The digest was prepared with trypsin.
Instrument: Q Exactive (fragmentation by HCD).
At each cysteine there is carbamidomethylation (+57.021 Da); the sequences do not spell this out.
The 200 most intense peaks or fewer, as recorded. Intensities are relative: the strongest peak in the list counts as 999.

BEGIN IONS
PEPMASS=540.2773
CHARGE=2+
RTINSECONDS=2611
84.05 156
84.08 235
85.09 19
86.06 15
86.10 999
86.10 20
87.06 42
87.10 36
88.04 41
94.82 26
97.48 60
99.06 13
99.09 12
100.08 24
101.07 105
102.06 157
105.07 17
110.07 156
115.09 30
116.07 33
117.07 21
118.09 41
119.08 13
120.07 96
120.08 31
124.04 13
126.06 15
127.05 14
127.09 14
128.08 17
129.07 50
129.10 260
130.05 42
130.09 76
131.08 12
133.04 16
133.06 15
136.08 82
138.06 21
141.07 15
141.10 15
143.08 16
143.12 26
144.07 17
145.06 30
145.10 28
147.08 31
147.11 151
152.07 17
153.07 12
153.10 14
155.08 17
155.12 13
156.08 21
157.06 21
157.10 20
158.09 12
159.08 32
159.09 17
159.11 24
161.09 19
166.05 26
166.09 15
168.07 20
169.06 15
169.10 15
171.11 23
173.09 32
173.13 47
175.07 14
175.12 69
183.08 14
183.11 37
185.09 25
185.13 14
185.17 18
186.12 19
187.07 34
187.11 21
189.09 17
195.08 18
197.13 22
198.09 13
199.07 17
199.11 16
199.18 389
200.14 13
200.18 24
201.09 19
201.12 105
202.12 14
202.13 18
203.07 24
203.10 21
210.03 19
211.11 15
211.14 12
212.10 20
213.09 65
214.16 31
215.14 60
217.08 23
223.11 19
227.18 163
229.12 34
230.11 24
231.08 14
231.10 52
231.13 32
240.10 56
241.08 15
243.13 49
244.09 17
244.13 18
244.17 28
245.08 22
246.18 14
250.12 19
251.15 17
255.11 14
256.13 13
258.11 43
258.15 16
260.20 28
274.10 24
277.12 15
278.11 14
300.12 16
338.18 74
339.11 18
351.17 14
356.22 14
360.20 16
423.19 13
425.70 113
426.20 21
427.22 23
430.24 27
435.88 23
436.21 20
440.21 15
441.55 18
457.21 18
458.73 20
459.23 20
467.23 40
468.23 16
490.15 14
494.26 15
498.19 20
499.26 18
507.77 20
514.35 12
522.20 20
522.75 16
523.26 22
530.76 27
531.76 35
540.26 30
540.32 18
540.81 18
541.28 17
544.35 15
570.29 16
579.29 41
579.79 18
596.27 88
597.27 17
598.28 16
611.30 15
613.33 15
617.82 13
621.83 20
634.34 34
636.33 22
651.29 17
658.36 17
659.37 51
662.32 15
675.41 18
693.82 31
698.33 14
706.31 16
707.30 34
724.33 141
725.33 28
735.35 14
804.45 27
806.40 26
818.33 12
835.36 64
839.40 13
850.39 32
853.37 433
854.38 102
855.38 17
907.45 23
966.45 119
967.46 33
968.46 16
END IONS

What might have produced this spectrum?
1. ILEQEEYR [99%]

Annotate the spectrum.
86.10 [immonium L/I], 853.37 [y6], 199.18 [a2], 227.18 [b2], 102.06 [immonium E], 84.05 [immonium E-H2O], 724.33 [y5], 966.45 [y7], 101.07 [immonium Q], 854.38 [y6 iso1], 596.27 [y4], 136.08 [immonium Y], 338.18 [y2], 175.12 [y1], 835.36 [y6-H2O], 215.14 [internal LE-CO], 240.10 [internal EQ-H2O], 243.13 [internal LE], 258.11 [internal EQ], 467.23 [y3], 87.10 [immonium L/I iso1], 531.76 [p-NH3++], 707.30 [y5-NH3], 967.46 [y7 iso1], 725.33 [y5 iso1], 200.18 [a2 iso1], 230.11 [internal EQ-CO], 855.38 [y6 iso2], 597.27 [y4 iso1], 968.46 [y7 iso2], 706.31 [y5-H2O], 468.23 [y3 iso1], 356.22 [b3], 158.09 [y1-NH3]

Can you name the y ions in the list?
y1, y2, y3, y4, y5, y6 and y7.

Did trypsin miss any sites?
The peptide contains none.

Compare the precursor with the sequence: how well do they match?
The expected m/z is 540.2720, making the error +9.8 ppm.